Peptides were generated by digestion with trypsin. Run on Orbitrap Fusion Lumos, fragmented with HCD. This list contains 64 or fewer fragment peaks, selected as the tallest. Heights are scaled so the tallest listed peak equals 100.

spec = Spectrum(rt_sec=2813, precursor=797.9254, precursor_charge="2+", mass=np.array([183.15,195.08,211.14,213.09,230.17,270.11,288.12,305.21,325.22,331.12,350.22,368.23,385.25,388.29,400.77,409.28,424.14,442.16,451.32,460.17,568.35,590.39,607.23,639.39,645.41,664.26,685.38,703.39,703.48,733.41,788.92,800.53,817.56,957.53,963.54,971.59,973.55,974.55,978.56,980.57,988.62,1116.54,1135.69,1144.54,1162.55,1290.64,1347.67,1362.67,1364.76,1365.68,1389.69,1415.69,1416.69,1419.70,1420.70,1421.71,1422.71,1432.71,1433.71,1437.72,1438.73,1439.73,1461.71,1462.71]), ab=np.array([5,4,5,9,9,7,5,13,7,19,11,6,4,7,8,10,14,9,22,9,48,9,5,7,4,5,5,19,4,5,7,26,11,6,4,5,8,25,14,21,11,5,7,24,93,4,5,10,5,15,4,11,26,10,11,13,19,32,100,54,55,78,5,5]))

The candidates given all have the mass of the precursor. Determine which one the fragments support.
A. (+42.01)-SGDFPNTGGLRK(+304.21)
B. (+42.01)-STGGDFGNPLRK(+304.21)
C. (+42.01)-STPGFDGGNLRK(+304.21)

B. Per candidate, the matched b and y ions number 3 for A, 12 for B and 4 for C.

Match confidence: very high
Peak annotations:
mz,ion
451.32,y1
817.56,y4
988.62,y6
1135.69,y7
568.35,y7++
1364.76,y10
733.41,y11++
288.12,b3
460.17,b5
607.23,b6
664.26,b7
1144.54,b11
590.39,y2-NH3
703.48,y3-NH3
800.53,y4-NH3
971.59,y6-NH3
213.09,b2-H2O
270.11,b3-H2O
442.16,b5-H2O
1116.54,a11
788.92,prec-H2O++
331.12,internal-TGGD
305.21,tag ion